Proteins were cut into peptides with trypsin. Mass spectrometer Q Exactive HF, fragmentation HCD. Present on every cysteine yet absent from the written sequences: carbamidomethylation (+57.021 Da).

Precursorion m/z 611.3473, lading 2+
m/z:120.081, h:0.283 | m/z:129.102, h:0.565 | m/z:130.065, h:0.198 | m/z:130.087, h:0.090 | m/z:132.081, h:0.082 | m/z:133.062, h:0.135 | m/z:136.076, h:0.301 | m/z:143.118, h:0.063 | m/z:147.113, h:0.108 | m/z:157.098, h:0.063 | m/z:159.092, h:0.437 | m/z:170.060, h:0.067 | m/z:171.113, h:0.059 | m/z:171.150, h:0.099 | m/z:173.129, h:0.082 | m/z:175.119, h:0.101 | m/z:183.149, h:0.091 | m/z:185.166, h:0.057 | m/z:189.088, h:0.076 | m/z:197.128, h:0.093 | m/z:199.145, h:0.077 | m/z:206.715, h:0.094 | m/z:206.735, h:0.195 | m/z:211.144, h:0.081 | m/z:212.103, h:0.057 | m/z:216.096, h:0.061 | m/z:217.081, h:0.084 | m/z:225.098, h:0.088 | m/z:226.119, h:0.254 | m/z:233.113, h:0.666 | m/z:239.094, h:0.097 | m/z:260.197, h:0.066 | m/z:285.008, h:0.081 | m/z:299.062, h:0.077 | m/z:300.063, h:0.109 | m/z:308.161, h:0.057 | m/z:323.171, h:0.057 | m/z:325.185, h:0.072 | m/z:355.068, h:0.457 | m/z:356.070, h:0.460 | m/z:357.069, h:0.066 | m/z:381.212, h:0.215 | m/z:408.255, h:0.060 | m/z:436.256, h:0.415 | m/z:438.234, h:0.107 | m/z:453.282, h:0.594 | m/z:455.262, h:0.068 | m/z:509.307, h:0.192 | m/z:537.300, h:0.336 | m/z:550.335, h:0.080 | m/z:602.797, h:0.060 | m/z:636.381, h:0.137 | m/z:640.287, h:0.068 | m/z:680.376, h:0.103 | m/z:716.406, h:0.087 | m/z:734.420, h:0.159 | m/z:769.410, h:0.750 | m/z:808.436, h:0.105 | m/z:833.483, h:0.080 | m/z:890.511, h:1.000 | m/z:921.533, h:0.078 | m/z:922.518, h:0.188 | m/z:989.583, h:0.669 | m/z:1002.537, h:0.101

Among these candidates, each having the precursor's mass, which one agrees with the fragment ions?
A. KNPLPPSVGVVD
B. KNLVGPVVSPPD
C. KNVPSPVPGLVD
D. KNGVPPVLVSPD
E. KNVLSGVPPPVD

A (KNPLPPSVGVVD). b and y ions matched in the spectrum: 8 for A, 0 for B, 2 for C, 1 for D and 2 for E.

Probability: 99%
Peak identities:
y2	233.113
y8	769.410
b4	453.282
b5	550.335
b7	734.420
b8	833.483
b9	890.511
b10	989.583
b2-NH3	226.119
b3-NH3	323.171
b4-NH3	436.256
b7-H2O	716.406
int VG-CO	129.102
int VG	157.098
int VV-CO	171.150
int PL-CO	183.149
int VV	199.145
int PL	211.144
int NP	212.103
int NPL	325.185
int PPSV	381.212
int PPSVG	438.234
int PPSVGV	537.300